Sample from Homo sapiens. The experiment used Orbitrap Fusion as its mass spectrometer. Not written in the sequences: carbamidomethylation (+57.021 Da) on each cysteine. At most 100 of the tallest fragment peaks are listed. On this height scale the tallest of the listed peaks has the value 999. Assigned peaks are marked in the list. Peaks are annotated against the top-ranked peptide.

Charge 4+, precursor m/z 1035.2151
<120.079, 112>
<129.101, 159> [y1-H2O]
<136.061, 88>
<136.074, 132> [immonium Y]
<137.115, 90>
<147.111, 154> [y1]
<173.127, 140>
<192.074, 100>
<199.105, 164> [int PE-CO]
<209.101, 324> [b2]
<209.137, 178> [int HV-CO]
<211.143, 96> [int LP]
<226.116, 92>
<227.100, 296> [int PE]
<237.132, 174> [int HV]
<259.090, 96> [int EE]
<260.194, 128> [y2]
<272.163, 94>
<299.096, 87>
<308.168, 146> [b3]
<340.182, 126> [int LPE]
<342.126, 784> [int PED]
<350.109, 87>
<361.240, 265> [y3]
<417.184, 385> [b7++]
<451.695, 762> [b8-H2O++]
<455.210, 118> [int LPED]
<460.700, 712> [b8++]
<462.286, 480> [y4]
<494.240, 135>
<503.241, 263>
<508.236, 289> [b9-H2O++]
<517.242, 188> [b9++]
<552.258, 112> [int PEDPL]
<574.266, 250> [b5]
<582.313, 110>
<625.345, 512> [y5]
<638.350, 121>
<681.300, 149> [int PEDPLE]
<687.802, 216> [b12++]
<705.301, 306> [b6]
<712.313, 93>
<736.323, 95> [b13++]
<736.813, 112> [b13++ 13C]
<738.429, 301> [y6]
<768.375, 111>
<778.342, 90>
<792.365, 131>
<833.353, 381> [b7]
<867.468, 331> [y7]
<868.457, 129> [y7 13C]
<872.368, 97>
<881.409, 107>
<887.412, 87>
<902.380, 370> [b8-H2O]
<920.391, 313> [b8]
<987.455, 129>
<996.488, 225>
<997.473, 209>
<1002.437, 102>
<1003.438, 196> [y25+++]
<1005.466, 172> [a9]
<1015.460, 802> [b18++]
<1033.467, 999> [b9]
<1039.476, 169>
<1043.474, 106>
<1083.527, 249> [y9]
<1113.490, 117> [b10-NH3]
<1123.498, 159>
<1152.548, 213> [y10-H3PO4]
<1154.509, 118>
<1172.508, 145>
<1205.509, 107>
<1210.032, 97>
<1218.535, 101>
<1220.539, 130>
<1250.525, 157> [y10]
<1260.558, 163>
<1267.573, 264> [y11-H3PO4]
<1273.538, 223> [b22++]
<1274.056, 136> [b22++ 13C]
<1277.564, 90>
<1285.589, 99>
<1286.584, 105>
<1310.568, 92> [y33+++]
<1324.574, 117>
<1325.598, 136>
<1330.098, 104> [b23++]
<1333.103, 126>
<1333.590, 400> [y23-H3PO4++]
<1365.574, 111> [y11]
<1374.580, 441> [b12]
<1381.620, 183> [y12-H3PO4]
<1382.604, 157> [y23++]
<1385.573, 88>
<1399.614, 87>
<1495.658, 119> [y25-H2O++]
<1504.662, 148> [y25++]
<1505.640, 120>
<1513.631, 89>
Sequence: AHVEHMQSLPEDPLETSKEEEELNDS[Phospho]SEELYTTIK (70%); or AHVEHMQSLPEDPLETSKEEEELNDSS[Phospho]EELYTTIK (15%); or AHVEHMQSLPEDPLETS[Phospho]KEEEELNDSSEELYTTIK (10%)
The peaks do not settle the modification site.
Protein: PR domain zinc finger protein 2 (PRDM2, Q13029)
Neutral mass: 4136.831 Da